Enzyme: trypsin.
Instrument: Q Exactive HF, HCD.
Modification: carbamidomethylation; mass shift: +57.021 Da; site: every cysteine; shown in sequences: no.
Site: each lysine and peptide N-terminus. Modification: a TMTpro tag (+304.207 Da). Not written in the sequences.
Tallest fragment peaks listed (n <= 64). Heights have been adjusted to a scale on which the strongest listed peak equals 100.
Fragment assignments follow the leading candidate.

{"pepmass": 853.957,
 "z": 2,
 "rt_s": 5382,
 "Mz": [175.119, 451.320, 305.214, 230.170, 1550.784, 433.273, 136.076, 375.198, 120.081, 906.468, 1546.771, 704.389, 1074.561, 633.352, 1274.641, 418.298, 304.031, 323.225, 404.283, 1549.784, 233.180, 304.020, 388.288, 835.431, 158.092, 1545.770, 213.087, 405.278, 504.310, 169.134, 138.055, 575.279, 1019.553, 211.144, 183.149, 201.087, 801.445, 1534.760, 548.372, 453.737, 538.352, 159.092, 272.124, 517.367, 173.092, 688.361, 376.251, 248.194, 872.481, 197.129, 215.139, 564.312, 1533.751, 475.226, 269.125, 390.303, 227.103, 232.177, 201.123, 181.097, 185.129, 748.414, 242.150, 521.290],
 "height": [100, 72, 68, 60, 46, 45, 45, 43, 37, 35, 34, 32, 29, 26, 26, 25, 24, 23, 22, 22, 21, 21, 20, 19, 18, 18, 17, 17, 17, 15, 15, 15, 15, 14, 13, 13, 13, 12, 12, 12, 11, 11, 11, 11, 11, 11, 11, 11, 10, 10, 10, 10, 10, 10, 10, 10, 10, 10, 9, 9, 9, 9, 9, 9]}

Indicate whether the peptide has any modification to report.
No, there is none to report.

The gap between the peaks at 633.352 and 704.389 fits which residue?
The spacing comes out at 71.037. That corresponds to alanine (A), residue mass 71.037.

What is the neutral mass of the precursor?
1705.899 Da [(m/z − 1.00728) × 2].

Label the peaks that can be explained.
175.12 y1 | 375.20 y3 | 575.28 y5 | 688.36 y6 | 801.45 y7 | 872.48 y8 | 1074.56 y10 | 1274.64 y12 | 433.27 b1 | 504.31 b2 | 633.35 b3 | 704.39 b4 | 835.43 b5 | 906.47 b6 | 1019.55 b7 | 158.09 y1-NH3 | 405.28 a1 | 272.12 internal AEA | 305.21 cleaved tag

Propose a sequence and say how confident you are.
QAEAMALLAEAER
Certainty: near certain
Lower-ranked matches: none close

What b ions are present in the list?
b1, b2, b3, b4, b5, b6 and b7.

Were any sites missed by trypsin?
No site was missed.

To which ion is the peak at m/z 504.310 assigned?
m/z 504.310 is identified as b2, representing the first 2 residues (QA), charge 1+.